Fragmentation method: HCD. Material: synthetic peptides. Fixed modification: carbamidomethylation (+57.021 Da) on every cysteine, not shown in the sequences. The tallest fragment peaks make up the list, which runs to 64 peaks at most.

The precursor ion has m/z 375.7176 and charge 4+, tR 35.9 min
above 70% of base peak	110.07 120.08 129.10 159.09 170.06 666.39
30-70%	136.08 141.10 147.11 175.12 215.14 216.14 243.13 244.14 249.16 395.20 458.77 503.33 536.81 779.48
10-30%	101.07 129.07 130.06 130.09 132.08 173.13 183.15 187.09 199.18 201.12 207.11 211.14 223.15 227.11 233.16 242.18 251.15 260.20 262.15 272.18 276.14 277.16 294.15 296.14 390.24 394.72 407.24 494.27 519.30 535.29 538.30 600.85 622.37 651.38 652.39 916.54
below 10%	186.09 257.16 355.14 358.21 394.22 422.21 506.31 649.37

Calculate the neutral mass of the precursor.
Neutral mass = 4 × (m/z − 1.00728) = 1498.841 Da.

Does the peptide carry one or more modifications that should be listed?
No, none to report.

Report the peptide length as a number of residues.
The peptide has 13 residues.

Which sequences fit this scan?
LWGAGVHLYLSRK
Confidence: near certain

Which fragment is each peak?
imm(H) at 110.07, y1-18 at 129.10, y5 at 666.39, imm(W) at 159.09, y6 at 779.48, imm(Y) at 136.08, y7(2+) at 458.77, y9(2+) at 536.81, y1 at 147.11, y4 at 503.33, y3 at 390.24, y11(2+) at 600.85, int GVH at 294.15, y1-17 at 130.09, a2 at 272.18, y7 at 916.54, int GVHL at 407.24, y9(3+) at 358.21, y5-17 at 649.37, int GAG at 186.09